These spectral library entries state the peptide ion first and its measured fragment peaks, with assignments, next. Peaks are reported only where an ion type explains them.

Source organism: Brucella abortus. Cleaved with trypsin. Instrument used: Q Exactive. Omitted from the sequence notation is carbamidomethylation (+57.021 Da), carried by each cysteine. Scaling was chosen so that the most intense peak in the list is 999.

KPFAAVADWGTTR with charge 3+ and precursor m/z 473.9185
<peaks>
* 120.0816 / 68 <F immonium>
* 158.0927 / 52 <y1-NH3>
* 159.0916 / 668 <W immonium>
* 171.1130 / 54 <internal-AV>
* 175.1197 / 207 <y1>
* 217.1344 / 76 <internal-PF-CO>
* 219.1136 / 28 <internal-FA>
* 226.1542 / 56 <b2>
* 245.1288 / 71 <internal-PF>
* 259.1411 / 59 <y2-NH3>
* 276.1674 / 53 <y2>
* 290.1497 / 22 <internal-FAA>
* 316.1670 / 137 <internal-PFA>
* 355.2123 / 69 <b3-H2O>
* 359.2066 / 26 <y3-H2O>
* 373.2235 / 26 <b3>
* 377.2149 / 165 <y3>
* 387.2035 / 157 <internal-PFAA>
* 416.2258 / 109 <y4-H2O>
* 434.2370 / 999 <y4>
* 444.2601 / 83 <b4>
* 486.2708 / 67 <internal-PFAAV>
* 515.2986 / 435 <b5>
* 614.3676 / 412 <b6>
* 620.3165 / 443 <y5>
* 657.4066 / 21 <a7>
* 685.4046 / 99 <b7>
* 735.3444 / 217 <y6>
* 788.3660 / 30 <y7-H2O>
* 800.4319 / 302 <b8>
* 806.3752 / 89 <y7>
</peaks>
Estimated probability: 99%

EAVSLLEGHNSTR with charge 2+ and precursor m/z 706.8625
<peaks>
* 169.0975 / 27 <internal-VS-H2O>
* 175.1196 / 91 <y1>
* 183.0770 / 145 <b2-H2O>
* 187.1090 / 73 <internal-VS>
* 215.1400 / 39 <internal-LE-CO>
* 227.1765 / 23 <internal-LL>
* 243.1351 / 110 <internal-LE>
* 276.1668 / 24 <y2>
* 300.1567 / 130 <b3>
* 363.2002 / 77 <y3>
* 369.1788 / 268 <b4-H2O>
* 387.1884 / 114 <b4>
* 457.2290 / 108 <y8^2>
* 472.2805 / 34 <a5>
* 477.2411 / 160 <y4>
* 482.2619 / 119 <b5-H2O>
* 500.2683 / 66 <b5>
* 513.7673 / 66 <y9^2>
* 557.2886 / 145 <y10^2>
* 606.8242 / 96 <y11^2>
* 614.2980 / 157 <y5>
* 642.3485 / 39 <y12^2>
* 671.3234 / 817 <y6>
* 697.8562 / 152 <precursor-H2O^2>
* 782.3542 / 36 <y7-H2O>
* 783.3501 / 36 <y7-NH3>
* 800.3660 / 999 <y7>
* 896.4256 / 43 <y8-NH3>
* 913.4498 / 978 <y8>
* 1026.5352 / 429 <y9>
* 1095.5521 / 30 <y10-H2O>
* 1096.5321 / 29 <y10-NH3>
* 1113.5674 / 934 <y10>
* 1212.6412 / 125 <y11>
</peaks>
Estimated probability: 99%

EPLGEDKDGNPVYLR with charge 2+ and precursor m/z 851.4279
<peaks>
* 175.1195 / 104 <y1>
* 199.1074 / 26 <a2>
* 244.1287 / 31 <internal-DK>
* 288.2049 / 39 <y2>
* 300.1558 / 33 <internal-LGE>
* 322.1760 / 82 <b3-H2O>
* 379.1959 / 83 <b4-H2O>
* 397.2084 / 26 <b4>
* 451.2669 / 91 <y3>
* 508.2392 / 37 <b5-H2O>
* 531.2913 / 38 <y9^2>
* 588.8075 / 27 <y10^2>
* 647.3914 / 225 <y5>
* 681.8366 / 89 <y12^2>
* 738.3763 / 98 <y13^2>
* 777.9091 / 29 <y14-H2O^2>
* 786.9007 / 169 <y14^2>
* 787.4077 / 185 <y14^2 isotope>
* 818.4544 / 356 <y7>
* 842.4228 / 999 <precursor-H2O^2>
* 866.3860 / 98 <b8-H2O>
* 933.4818 / 290 <y8>
* 1037.4614 / 49 <b10-H2O>
* 1061.5897 / 160 <y9>
* 1176.6012 / 224 <y10>
* 1305.6562 / 28 <y11>
* 1362.6716 / 225 <y12>
* 1475.7443 / 108 <y13>
</peaks>
Estimated probability: 99%

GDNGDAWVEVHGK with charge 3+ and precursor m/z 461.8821
<peaks>
* 129.1029 / 187 <y1-H2O>
* 145.0609 / 273 <a2>
* 147.1136 / 195 <y1>
* 155.0457 / 47 <b2-H2O>
* 159.0922 / 977 <W immonium>
* 173.0566 / 335 <b2>
* 204.1346 / 272 <y2>
* 259.1069 / 43 <a3>
* 269.0877 / 53 <b3-H2O>
* 287.0993 / 185 <b3>
* 334.6930 / 57 <y6^2>
* 348.1700 / 78 <internal-EVH-H2O>
* 358.1354 / 46 <internal-NGDA>
* 366.1786 / 185 <internal-EVH>
* 419.2196 / 63 <y7-NH3^2>
* 423.2014 / 54 <internal-EVHG>
* 440.2628 / 390 <y4>
* 465.2476 / 122 <internal-VEVH>
* 551.2905 / 217 <y5-H2O>
* 569.3061 / 787 <y5>
* 650.3593 / 44 <y6-H2O>
* 668.3752 / 999 <y6>
* 854.4542 / 251 <y7>
* 925.4907 / 71 <y8>
</peaks>
Estimated probability: 99%

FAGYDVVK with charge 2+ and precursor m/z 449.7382
<peaks>
* 120.0813 / 999 <F immonium>
* 129.1027 / 41 <y1-H2O>
* 130.0867 / 24 <y1-NH3>
* 136.0761 / 35 <Y immonium>
* 147.1132 / 58 <y1>
* 191.1182 / 272 <a2>
* 193.0980 / 20 <internal-GY-CO>
* 219.1133 / 72 <b2>
* 221.0923 / 24 <internal-GY>
* 246.1818 / 98 <y2>
* 279.0977 / 17 <internal-YD>
* 336.1195 / 166 <internal-GYD>
* 345.2493 / 43 <y3>
* 435.1879 / 110 <internal-GYDV>
* 623.3402 / 21 <y5>
* 680.3630 / 230 <y6>
* 751.4004 / 178 <y7>
</peaks>
Estimated probability: 99%